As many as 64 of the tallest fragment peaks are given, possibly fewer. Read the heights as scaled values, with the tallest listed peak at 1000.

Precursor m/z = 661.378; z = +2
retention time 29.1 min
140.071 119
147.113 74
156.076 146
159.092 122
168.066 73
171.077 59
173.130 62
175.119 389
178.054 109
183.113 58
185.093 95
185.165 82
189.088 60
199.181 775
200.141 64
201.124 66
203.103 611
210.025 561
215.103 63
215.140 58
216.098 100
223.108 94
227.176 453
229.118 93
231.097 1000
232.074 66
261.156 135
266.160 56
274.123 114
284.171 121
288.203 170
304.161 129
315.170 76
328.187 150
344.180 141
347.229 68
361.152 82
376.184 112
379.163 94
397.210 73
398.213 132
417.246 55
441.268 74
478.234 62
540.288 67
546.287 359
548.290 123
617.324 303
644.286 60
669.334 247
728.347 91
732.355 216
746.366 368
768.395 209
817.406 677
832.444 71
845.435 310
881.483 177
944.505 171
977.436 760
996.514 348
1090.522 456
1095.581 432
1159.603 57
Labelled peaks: 147.11 y1, 199.18 a2, 227.18 b2, 266.16 y2-18, 284.17 y2, 328.19 internal IVD, 376.18 y6-17(2+), 441.27 b4, 540.29 y4, 548.29 y9(2+), 669.33 y5, 768.40 y6, 881.48 y7, 996.51 y8, 1095.58 y9
Proposed peptides:
1) IIVDLVEQQHK: near certain, 99%
Mods: none
Chemical formula: C59H100N16O18
Monoisotopic mass: 1320.7402 Da
Bond coverage: 8 of 10
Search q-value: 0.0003
Species: Homo sapiens
Neutral mass: 1320.741 Da
Stretches of unproven order: none

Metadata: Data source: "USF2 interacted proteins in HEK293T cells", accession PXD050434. Organism of origin: Homo sapiens. Recorded for this sample: strain: HEK293T; material: cells; genotype: overexpression of GFP-USF2; treatment: GFP-Trap pull-down (bait GFP-USF2); extract: GFP-Trap eluate. For digestion, trypsin was used. Spectra were recorded on Orbitrap Exploris 240 using HCD fragmentation.